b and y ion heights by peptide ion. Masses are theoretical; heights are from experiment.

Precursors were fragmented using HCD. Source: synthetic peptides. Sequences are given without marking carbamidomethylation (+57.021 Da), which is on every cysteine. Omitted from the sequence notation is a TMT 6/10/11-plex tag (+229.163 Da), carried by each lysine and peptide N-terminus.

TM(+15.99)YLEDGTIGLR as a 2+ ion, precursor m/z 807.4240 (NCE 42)
175.119 ... 490 "y1"
288.203 ... 30 "y2"
331.218 ... 300 "b1"
345.224 ... 90 "y3"
458.309 ... 90 "y4"
478.253 ... 50 "b2"
559.356 ... 10 "y5"
616.378 ... 1000 "y6"
641.317 ... 60 "b3"
731.405 ... 110 "y7"
754.401 ... 30 "b4"
860.447 ... 50 "y8"
883.443 ... 20 "b5"
973.531 ... 50 "y9"
1055.492 ... 10 "b7"
1136.595 ... 40 "y10"

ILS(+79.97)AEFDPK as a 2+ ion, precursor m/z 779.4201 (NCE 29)
343.254 ... 130 "b1"
376.276 ... 60 "y1"
456.338 ... 90 "b2"
473.328 ... 1000 "y2"
588.355 ... 20 "y3"
735.424 ... 30 "y4"
823.416 ... 20 "b5"
864.466 ... 10 "y5"
935.504 ... 30 "y6"
1085.512 ... 140 "b7"

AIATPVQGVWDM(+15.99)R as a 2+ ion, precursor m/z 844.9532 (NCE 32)
175.119 ... 290 "y1"
301.207 ... 810 "b1"
322.154 ... 460 "y2"
414.291 ... 670 "b2"
437.181 ... 40 "y3"
485.328 ... 720 "b3"
586.376 ... 1000 "b4"
623.261 ... 40 "y4"
779.350 ... 50 "y6"
782.497 ... 200 "b6"
907.409 ... 30 "y7"
910.556 ... 160 "b7"
967.577 ... 150 "b8"
1066.646 ... 220 "b9"
1103.530 ... 250 "y9"
1204.578 ... 100 "y10"
1252.725 ... 60 "b10"
1275.615 ... 140 "y11"
1367.752 ... 360 "b11"
1388.699 ... 90 "y12"
1514.787 ... 60 "b12"